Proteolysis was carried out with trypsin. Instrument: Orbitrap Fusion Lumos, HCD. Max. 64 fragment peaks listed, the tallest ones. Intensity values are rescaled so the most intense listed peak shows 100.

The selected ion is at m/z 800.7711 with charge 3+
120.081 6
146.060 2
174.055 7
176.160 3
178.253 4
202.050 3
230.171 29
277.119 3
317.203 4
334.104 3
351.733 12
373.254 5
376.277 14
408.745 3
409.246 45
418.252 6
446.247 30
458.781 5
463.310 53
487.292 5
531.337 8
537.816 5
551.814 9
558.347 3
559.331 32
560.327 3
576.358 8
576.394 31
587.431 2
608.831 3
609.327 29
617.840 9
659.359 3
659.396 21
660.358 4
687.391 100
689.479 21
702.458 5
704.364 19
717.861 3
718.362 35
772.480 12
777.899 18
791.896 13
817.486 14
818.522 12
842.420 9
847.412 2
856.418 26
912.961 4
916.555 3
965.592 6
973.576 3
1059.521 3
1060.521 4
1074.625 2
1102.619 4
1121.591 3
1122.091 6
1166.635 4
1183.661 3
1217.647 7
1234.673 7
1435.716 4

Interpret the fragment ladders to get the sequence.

Converting the precursor at m/z 800.7711 (3+) to neutral mass gives 2399.291 Da.

y series, C-terminal residue first, counted from water plus a proton (19.018):
y1 376.277: +357.259 = K(+229.16)
y2 463.310: +87.033 = S
y3 576.394: +113.084 = L/I
y4 689.479: +113.085 = L/I
y5 818.522: +129.043 = E
y6 965.592: +147.070 = F
y ion 1183.661: +218.069 = tentatively A + M(+15.99), or M + S, order unknown
Spacing between the final y ion and MH+: 1216.64 = unidentified residues

b fragments, read from the N-terminus, starting with one proton (1.007):
b1 587.431: +586.424 = K(+229.16) with the terminal +229.16
b2 702.458: +115.027 = D
b3 817.486: +115.028 = D
b4 916.555: +99.069 = V
b5 973.576: +57.021 = G
b6 1102.619: +129.043 = E
b7 1217.647: +115.028 = D
b ion 1435.716: +218.069 = tentatively A + M(+15.99), or M + S, order unknown

From these steps alone: [TMT6plex]-K[TMT6plex]DDVGED{218.069}FELLSK[TMT6plex]. Read L as L or I.

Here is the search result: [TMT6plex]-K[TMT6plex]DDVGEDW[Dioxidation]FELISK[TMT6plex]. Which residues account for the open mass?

W[Dioxidation] accounts for the 218.069 gap (calc. 218.069).
Peptide mass: 2399.283 Da (calculated).

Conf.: 90%
Annotated peaks:
  376.28 y1+ +K[TMT6plex]
  463.31 y2+ +S
  576.39 y3+ +I
  689.48 y4+ +L
  818.52 y5+ +E
  965.59 y6+ +F
  1183.66 y7+ +W[Dioxidation]
  587.43 b1+ +[TMT6plex]-K[TMT6plex]
  702.46 b2+ +D
  351.73 b2++
  817.49 b3+ +D
  409.25 b3++
  916.56 b4+ +V
  458.78 b4++
  973.58 b5+ +G
  487.29 b5++
  1102.62 b6+ +E
  551.81 b6++
  1217.65 b7+ +D
  609.33 b7++
  1435.72 b8+ +W[Dioxidation]
  718.36 b8++
  791.90 b9++ +F
  856.42 b10++ +E
  912.96 b11++ +L
  1166.64 y7-NH3+
  847.41 b10-H2O++
  1074.63 a6+
  277.12 int. FE
  334.10 int. DW[Dioxidation]
  120.08 imm F
  230.17 intact tag